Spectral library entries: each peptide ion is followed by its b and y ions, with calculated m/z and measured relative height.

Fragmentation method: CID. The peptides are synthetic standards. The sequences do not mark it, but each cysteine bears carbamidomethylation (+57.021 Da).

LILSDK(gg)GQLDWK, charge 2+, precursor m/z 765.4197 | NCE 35
[227.175]=6 "b2"
[333.192]=40 "y2"
[340.259]=6 "b3"
[427.292]=3 "b4"
[448.219]=16 "y3"
[494.764]=5 "y7^2"
[542.318]=6 "b5"
[552.278]=6 "y8^2"
[561.303]=15 "y4"
[595.794]=21 "y9^2"
[599.327]=1 "b10^2"
[652.336]=100 "y10^2"
[689.362]=6 "y5"
[692.367]=3 "b11^2"
[708.878]=18 "y11^2"
[746.383]=35 "y6"
[784.456]=10 "b6"
[841.478]=3 "b7"
[969.536]=9 "b8"
[988.521]=24 "y7"
[1082.620]=14 "b9"
[1103.548]=13 "y8"
[1190.580]=39 "y9"
[1197.647]=39 "b10"
[1303.664]=19 "y10"
[1383.727]=8 "b11"

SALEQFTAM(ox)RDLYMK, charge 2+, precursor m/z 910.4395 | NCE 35
[278.153]=14 "y2"
[441.217]=43 "y3"
[554.301]=71 "y4"
[633.793]=29 "b11^2"
[669.328]=29 "y5"
[676.330]=14 "b6"
[690.335]=29 "b12^2"
[710.342]=43 "y11^2"
[774.863]=14 "y12^2"
[777.378]=29 "b7"
[825.429]=29 "y6"
[831.405]=29 "y13^2"
[837.387]=29 "b14^2"
[848.415]=29 "b8"
[866.923]=43 "y14^2"
[1043.501]=14 "y8"
[1144.549]=29 "y9"
[1266.578]=100 "b11"
[1291.617]=29 "y10"
[1379.662]=57 "b12"
[1542.726]=57 "b13"
[1673.766]=29 "b14"

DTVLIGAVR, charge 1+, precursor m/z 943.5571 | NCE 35
[316.150]=3 "b3"
[402.246]=2 "y4"
[429.234]=5 "b4"
[515.330]=2 "y5"
[542.318]=1 "b5"
[599.340]=2 "b6"
[628.414]=2 "y6"
[670.377]=3 "b7"
[727.482]=3 "y7"
[828.530]=100 "y8"